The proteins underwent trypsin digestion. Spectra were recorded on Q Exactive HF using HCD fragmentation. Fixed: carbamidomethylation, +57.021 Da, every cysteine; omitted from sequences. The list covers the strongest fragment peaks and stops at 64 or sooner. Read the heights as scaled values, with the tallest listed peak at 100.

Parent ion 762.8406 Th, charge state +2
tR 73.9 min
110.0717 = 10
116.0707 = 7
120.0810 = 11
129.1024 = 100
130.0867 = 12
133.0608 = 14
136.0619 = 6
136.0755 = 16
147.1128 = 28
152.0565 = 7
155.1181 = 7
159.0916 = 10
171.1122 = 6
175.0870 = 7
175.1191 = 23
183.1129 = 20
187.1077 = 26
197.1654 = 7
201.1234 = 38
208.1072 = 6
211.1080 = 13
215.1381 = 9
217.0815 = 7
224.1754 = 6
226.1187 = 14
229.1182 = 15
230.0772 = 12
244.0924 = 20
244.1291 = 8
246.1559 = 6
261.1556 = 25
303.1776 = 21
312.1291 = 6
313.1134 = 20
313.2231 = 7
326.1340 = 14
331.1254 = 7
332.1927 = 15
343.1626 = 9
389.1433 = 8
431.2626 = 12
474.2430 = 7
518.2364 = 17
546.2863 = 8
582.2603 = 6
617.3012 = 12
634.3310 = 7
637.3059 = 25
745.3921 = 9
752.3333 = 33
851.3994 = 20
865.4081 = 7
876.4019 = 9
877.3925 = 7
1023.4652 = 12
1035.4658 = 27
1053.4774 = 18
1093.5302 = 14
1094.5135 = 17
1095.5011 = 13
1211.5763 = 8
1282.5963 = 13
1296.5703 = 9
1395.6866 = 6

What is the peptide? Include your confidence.
1. EVDQW[Oxidation]VDYNNAR - 90%

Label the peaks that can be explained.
{"136.08": "Y immonium", "159.09": "W immonium", "175.12": "y1", "201.12": "a2", "211.11": "b2-H2O", "229.12": "b2", "246.16": "y2", "326.13": "b3-H2O", "343.16": "int VDQ", "474.24": "y4", "518.24": "y8-H2O²⁺", "582.26": "y9-H2O²⁺", "637.31": "y5", "752.33": "y6", "851.40": "y7", "1035.47": "y8-H2O", "1053.48": "y8", "1296.57": "y10"}

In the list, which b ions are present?
b2.

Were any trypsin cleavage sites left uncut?
None present.